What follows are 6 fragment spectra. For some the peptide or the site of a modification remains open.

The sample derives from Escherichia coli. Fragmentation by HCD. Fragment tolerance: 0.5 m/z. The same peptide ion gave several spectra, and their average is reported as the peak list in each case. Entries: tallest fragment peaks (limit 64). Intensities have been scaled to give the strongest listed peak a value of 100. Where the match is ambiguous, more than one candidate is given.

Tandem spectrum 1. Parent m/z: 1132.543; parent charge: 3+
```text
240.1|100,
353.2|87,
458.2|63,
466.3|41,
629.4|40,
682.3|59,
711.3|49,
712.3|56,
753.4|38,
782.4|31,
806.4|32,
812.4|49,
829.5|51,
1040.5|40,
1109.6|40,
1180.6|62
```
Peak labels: b2+ (240.1), b3+ (353.2), b6+ (711.3), b11+ (1180.6)
Matches: {"E[Glu->pyro-Glu]QLEDNVVLGTLM[Oxidation]LEQDEVDGLVSGAVHTTAN[Deamidated]": "doubtful", "E[Glu->pyro-Glu]QLEDN[Deamidated]VVLGTLM[Oxidation]LEQDEVDGLVSGAVHTTAN": "doubtful"}
These differ only in where the modification sits.

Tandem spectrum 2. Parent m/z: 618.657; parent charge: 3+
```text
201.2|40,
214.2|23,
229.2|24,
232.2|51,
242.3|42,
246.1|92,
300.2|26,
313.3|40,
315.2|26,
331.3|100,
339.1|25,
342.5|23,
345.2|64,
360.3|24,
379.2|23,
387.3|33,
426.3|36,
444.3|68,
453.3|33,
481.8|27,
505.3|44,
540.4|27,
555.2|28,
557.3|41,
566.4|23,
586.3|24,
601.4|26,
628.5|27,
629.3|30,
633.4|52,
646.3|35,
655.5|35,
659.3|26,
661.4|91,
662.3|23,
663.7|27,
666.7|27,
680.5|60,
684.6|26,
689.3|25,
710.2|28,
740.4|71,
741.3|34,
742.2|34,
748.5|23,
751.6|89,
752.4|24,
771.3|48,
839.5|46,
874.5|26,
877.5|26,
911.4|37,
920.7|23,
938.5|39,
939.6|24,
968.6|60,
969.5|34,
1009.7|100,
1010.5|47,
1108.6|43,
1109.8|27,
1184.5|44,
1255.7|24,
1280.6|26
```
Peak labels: y2-NH3+ or b2-NH3+ (229.2), y2+ or b2+ (246.1), y3-H2O+ (315.2), b3+ (345.2), b4+ (444.3), b5-NH3+ (540.4), b5+ (557.3), y5+ (566.4), y6+ (680.5), y7+ (751.6), y7+ 13C (752.4), y8+ (911.4), y9+ (968.6), y9+ 13C (969.5), y11+ (1184.5)
Matches: {"MNVVILDTGC[Carbamidomethyl]ANL[Label:13C(6)]NSVK": "confident"}

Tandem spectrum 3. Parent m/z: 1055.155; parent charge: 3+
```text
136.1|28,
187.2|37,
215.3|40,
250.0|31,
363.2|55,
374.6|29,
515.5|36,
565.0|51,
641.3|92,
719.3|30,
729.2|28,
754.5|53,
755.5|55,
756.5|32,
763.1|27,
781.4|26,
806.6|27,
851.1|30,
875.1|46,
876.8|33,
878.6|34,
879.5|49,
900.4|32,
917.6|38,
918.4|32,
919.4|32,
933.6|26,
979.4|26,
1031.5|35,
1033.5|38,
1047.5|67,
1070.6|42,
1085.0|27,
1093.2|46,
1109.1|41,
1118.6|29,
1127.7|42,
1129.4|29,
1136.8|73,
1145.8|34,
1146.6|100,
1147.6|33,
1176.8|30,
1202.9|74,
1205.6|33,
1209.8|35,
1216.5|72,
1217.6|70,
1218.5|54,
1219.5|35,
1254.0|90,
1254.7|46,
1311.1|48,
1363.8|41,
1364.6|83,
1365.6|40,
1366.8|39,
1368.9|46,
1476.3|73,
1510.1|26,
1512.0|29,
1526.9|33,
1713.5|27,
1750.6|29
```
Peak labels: imm(Y) (136.1), a2+ (187.2), b2+ (215.3), y3+ (363.2), y5+ (641.3), y6+ (754.5), b15++ (900.4), y7+ (917.6), y8+ (1031.5), y18++ (1136.8), y9+ (1146.6), y9+ 13C (1147.6), b20++ (1205.6), y10+ (1217.6), y10+ 13C (1218.5), y20++ (1254.0), y11+ (1364.6), y11+ 13C (1365.6)
Matches: {"LTNTDLSFGPFKEWYFAN[Deamidated]NYIYDMGR": "leaning", "LTNTDLSFGPFKEWYFANN[Deamidated]YIYDMGR": "doubtful"}
These differ only in where the modification sits.

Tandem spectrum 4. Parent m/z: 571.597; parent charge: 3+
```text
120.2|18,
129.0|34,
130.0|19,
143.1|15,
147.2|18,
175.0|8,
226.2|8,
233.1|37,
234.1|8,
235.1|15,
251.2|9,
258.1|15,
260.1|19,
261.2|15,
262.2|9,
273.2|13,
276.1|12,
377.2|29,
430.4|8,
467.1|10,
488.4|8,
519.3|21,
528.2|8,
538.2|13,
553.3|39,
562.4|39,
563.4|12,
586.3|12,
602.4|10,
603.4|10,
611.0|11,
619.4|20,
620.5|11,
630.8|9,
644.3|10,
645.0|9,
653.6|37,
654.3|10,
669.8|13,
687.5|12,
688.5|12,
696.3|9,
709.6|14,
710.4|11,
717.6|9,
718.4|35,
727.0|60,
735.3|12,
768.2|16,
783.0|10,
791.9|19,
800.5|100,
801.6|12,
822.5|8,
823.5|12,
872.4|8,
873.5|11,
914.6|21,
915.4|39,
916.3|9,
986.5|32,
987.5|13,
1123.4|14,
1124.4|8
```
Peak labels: imm(F) (120.2), y1+ (147.2), a2+ (233.1), y2+ (276.1), y3+ (377.2), y9-H2O++ (553.3), y9++ (562.4), y5+ (619.4), y5+ 13C (620.5), y11++ (669.8), y12++ (727.0), y6+ (768.2), y13++ (800.5), y7+ (915.4), y7+ 13C (916.3), y8+ (986.5), y8+ 13C (987.5), y9+ (1123.4), y9+ 13C (1124.4)
Matches: {"IFNTNHAFC[Methylthio]LETEK": "confident"}

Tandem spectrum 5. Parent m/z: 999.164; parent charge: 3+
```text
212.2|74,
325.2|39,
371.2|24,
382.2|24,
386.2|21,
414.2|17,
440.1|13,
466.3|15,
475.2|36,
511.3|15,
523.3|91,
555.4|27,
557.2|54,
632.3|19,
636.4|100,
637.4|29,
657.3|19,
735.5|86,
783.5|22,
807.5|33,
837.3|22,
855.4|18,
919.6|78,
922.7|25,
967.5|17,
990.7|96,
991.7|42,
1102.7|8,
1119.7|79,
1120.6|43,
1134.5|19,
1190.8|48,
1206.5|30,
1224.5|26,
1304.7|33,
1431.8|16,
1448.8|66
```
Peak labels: b4-H2O+ (386.2), b5+ (475.2), b6-NH3+ (557.2), y8-NH3+ (783.5), b18-H2O++ (837.3), y9+ (919.6), y19++ (922.7), y10+ (990.7), y10+ 13C (991.7), y11-NH3+ (1102.7), y11+ (1119.7), y11+ 13C (1120.6), b12-H2O+ or b24++ (1134.5), y12+ (1190.8), b13-NH3+ (1206.5), y13+ (1304.7), y15-NH3+ (1431.8), y15+ (1448.8)
Matches: {"GMNTAVGDEGGYAPNLGSNAEAL[Label:13C(6)]AVIAEAVK": "fairly confident"}

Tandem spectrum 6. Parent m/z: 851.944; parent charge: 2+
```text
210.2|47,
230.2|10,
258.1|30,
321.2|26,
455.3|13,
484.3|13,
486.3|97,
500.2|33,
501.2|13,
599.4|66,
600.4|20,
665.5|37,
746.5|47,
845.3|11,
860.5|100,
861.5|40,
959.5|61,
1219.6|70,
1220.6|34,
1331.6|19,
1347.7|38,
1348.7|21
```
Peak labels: b4+ (484.3), y5+ (599.4), y5+ 13C (600.4), y11-H2O++ (665.5), y6+ (746.5), y7+ (860.5), y7+ 13C (861.5), y8+ (959.5), y10+ (1219.6), y10+ 13C (1220.6), y11+ (1347.7), y11+ 13C (1348.7)
Matches: {"LLEQEMVNFL[Label:13C(6)]FEGK": "fairly confident"}